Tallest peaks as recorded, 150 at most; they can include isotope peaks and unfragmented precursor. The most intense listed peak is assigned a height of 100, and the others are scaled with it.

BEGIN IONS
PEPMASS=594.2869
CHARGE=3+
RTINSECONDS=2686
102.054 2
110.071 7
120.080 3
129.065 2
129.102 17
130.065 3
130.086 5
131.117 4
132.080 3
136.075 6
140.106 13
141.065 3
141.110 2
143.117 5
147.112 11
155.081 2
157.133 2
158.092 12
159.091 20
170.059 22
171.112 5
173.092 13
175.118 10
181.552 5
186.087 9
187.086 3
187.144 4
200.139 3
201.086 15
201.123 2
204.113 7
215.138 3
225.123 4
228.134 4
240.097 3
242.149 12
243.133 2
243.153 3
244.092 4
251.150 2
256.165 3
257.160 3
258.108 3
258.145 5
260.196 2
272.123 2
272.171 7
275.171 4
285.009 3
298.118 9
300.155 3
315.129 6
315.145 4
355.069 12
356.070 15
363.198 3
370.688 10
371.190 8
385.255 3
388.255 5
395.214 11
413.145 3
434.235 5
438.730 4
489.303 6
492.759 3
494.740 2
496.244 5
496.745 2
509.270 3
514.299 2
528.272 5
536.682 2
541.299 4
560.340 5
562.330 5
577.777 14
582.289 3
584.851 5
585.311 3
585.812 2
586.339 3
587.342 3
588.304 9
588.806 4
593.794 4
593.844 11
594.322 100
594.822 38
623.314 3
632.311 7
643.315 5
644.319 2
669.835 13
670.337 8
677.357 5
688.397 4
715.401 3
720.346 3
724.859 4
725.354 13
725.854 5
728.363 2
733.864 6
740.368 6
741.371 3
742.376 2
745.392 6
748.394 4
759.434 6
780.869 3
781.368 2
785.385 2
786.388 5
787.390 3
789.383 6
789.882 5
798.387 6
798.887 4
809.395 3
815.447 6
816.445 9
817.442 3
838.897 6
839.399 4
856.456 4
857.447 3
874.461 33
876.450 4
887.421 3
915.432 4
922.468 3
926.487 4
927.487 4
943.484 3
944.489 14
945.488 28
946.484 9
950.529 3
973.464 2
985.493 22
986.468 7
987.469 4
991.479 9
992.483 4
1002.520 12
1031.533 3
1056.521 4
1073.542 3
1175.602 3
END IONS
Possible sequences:
1. NAEQYK(+56.03)DQADKASTR | 90%
Elemental formula: C73H117N23O29
Theoretical neutral mass: 1779.8388 Da
Backbone bonds with an ion: 12 of 14
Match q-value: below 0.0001
Species: Homo sapiens
Neutral mass: 1779.839 Da
Stretches of unproven order: N1-A2, S13-T14
Peak labels: 102.05 -> E immonium; 136.08 -> Y immonium; 158.09 -> a2; 175.12 -> y1; 186.09 -> b2; 315.13 -> b3; 363.20 -> y3; 434.24 -> y4; 438.73 -> y8++; 496.24 -> y9++; 496.75 -> y9++ 13C; 562.33 -> y5; 588.30 -> y10++; 588.81 -> y10++ 13C; 669.84 -> y11++; 670.34 -> y11++ 13C; 677.36 -> y6; 724.86 -> y12-H2O++; 725.35 -> y12-NH3++; 725.85 -> y12-NH3++ 13C; 733.86 -> y12++; 748.39 -> y7; 789.38 -> y13-H2O++; 789.88 -> y13-H2O++ 13C; 798.39 -> y13++; 798.89 -> y13++ 13C; 876.45 -> y8; 973.46 -> y9-H2O; 991.48 -> y9; 992.48 -> y9 13C; 1175.60 -> y10

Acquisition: Organisms in this study: Escherichia coli and Homo sapiens. Sample conditions: strain: A549; material: cells; treatment: no fixation; dose: 1 mM labeling reagent; time: 30 min labeling; medium: Ham's F-12K with 10% FBS. The digestion used trypsin. Instrument used: Orbitrap Eclipse. Fragmentation used: HCD.